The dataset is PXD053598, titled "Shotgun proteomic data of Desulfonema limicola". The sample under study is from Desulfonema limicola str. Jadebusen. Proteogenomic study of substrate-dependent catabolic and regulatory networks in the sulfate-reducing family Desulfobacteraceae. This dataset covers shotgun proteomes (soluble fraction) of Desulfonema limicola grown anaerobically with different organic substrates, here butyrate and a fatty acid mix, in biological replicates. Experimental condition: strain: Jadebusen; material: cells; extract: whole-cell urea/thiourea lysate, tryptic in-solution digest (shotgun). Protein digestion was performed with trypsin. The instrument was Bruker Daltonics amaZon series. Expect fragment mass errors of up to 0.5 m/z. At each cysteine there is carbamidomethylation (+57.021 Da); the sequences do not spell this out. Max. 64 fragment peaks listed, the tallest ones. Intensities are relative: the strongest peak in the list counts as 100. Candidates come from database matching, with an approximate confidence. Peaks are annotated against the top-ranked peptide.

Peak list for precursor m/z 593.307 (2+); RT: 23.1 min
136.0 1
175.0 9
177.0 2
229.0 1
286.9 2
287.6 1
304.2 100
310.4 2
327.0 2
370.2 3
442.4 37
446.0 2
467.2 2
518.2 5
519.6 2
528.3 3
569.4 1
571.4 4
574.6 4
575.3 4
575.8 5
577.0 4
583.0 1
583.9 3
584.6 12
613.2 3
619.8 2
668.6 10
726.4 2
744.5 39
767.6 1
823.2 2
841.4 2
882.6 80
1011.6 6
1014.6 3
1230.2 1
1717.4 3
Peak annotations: [(175.0, "y(1)"), (304.2, "y(2)"), (518.2, "y(4)"), (744.5, "y(6)"), (442.4, "b(4)"), (668.6, "b(6)"), (767.6, "b(7)"), (882.6, "b(8)"), (1011.6, "b(9)"), (726.4, "y(6)-H2O"), (841.4, "y(7)-H2O"), (310.4, "b(3)-NH3"), (584.6, "precursor-H2O^2")]
Ranked matches:
  AVRDPEVDER	99%
Molecular formula: C48H80N16O19; Share of listed intensity explained: 83%; Cleavages seen: 5 of 9; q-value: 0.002; Taxon: Desulfonema limicola; Precursor neutral mass: 1184.599 Da